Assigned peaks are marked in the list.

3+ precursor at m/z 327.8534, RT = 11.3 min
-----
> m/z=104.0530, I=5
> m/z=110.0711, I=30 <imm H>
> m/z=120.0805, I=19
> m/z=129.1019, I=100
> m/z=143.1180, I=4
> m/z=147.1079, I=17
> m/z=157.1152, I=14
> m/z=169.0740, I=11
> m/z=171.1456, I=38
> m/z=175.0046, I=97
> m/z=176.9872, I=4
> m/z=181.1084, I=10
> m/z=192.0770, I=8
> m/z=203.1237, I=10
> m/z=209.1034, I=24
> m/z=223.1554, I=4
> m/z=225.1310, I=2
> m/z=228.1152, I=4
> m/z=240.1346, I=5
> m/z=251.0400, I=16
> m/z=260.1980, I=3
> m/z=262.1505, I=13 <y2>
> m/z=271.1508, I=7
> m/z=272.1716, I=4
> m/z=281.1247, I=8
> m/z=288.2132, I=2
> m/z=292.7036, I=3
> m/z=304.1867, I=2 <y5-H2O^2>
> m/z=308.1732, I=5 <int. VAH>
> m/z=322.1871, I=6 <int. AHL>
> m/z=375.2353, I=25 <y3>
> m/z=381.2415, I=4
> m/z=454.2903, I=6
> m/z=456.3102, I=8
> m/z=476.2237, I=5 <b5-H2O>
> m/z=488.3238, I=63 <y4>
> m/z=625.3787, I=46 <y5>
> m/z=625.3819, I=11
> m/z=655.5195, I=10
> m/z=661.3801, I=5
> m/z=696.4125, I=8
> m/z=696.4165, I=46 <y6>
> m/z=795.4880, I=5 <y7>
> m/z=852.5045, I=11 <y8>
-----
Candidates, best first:
* EGVAHLLSR: 0.99
Modified residues: none | Chemical formula: C42H72N14O13 | Calculated mass: 980.5403 Da | Bond coverage: 7 of 8 | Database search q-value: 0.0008 | Neutral mass: 980.538 Da

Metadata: The protein sample was treated with trypsin for digestion.